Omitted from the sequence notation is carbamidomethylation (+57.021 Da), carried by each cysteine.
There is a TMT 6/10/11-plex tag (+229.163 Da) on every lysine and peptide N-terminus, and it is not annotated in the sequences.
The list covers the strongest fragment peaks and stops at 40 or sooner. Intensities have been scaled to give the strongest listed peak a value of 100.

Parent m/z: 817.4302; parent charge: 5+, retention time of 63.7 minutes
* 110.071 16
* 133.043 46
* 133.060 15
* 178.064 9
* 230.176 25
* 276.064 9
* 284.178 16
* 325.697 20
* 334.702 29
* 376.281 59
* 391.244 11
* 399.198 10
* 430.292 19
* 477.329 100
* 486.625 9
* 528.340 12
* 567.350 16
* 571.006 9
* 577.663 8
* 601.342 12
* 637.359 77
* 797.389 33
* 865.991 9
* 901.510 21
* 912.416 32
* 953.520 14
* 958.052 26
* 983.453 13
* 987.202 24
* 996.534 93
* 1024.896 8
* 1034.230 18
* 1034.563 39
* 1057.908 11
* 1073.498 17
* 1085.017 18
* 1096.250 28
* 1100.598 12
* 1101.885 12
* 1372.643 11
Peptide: SLHTLFGDKLCAIPNLRENYGELADCCTK
Probability: 99%
Other possibilities: n/a
Modifications: only the fixed ones; Formula: C169[13C]12H291N44[15N]3O53S3; Protein match: Albumin (Alb, P07724); Precursor neutral mass: 4082.115 Da; Order not fixed by the main ion series: S1-L2, F6-D8, L10-C11, P14-G21
Peak identities: y1 376.281, y2 477.329, y3 637.359, y4 797.389, y4^2 399.198, y5 912.416, y6 983.453, y16^2 1085.017, b2 430.292, b3 567.350, b3^2 284.178, b4^2 334.702, b5^2 391.244, b8 1100.598, b9^3 486.625, b11^2 865.991, b11^3 577.663, b12^2 901.510, b12^3 601.342, b13^2 958.052, b21^3 953.520, b22^3 996.534, b23^3 1034.230, b24^3 1057.908, b25^3 1096.250, b4-18^2 325.697, internal-DC 276.064, immonium H 110.071, immonium C(cam) 133.043, b23^3 isotope 1034.563

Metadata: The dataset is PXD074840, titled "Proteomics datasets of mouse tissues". Sample source (organism): Mus musculus. Conditions of this sample: strain: C57BL/6N; sex: male and female mixed in TMT set. Digestion protease: trypsin. Mass spectrometer: Orbitrap Exploris 240. Fragmentation method: HCD.